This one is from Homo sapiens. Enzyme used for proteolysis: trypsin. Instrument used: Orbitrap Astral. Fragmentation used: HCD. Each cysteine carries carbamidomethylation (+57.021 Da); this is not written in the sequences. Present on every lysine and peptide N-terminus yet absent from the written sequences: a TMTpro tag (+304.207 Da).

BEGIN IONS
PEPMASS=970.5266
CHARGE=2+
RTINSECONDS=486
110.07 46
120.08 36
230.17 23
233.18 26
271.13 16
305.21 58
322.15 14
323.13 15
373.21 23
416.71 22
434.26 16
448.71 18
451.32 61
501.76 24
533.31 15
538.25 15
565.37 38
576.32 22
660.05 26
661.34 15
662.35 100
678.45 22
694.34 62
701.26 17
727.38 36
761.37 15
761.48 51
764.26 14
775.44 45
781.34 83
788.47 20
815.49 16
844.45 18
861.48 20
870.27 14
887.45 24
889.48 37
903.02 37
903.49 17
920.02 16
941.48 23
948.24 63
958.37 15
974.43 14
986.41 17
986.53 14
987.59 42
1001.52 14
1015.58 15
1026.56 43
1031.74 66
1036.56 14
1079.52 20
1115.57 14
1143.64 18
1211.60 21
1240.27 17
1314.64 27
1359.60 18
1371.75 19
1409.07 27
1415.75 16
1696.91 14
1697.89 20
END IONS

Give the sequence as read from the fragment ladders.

Precursor neutral mass is 1939.039 Da (m/z 970.5266, charge state 2+).

y ions in order from the C-terminus, measured from water plus a proton (19.018):
y1 451.32: +432.30 = K(+304.21)
y2 565.37: +114.05 = N
y3 678.45: +113.08 = L/I
MH+ minus the last y ion: 1261.60 = an unresolved gap

b ions read from the N-terminal end; the starting point is a proton (1.007):
b2 533.31: +532.30 = a gap that fits D + L/I, or E + V, or M + P, or N + N, after taking off the terminal +304.21 (order open)
b3 662.35: +129.04 = E
b4 775.44: +113.09 = L/I
b5 889.48: +114.04 = N
b6 986.53: +97.05 = P
b7 1115.57: +129.04 = E

Between the cleavages of b 1115.57 and y 678.45, by the precursor mass: 147.03 = M(+15.99)

From these steps alone: <gap 532.30>ELNPEM[Oxidation]LNK. L stands for leucine or isoleucine, which have the same mass.

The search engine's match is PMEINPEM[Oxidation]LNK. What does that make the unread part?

532.30 Da is [TMTpro]-PM, whose residues add up to 532.300.
Calculated mass 1939.040 Da; observed 1939.039 Da.

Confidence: almost certain, 99%
Fragment matches: 451.32 is y1, 565.37 is y2, 678.45 is y3, 533.31 is b2, 662.35 is b3, 775.44 is b4, 889.48 is b5, 986.53 is b6, 1115.57 is b7, 761.48 is y4-CH4SO, 761.37 is y10-NH3(2+), 861.48 is a5, 305.21 is intact tag